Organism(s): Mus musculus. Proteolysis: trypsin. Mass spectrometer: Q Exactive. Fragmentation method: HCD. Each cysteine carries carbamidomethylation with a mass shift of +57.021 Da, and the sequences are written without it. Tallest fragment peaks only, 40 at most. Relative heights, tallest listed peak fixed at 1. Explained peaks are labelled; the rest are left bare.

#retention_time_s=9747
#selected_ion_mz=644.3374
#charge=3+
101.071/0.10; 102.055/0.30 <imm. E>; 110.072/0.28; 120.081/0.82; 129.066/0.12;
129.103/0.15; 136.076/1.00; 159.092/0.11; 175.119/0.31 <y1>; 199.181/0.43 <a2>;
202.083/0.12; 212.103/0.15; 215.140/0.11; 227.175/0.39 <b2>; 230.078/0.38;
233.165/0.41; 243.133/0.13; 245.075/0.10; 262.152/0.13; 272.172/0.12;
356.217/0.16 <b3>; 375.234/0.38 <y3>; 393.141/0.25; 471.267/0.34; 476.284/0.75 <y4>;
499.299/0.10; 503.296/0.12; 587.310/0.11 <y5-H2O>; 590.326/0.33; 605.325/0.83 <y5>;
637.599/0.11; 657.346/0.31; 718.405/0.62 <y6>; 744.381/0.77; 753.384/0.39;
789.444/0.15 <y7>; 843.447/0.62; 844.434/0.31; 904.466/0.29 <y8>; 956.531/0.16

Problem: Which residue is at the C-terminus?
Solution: Arginine, R.

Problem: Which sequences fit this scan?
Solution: LLEIDSVGAEDALETSLR - very strong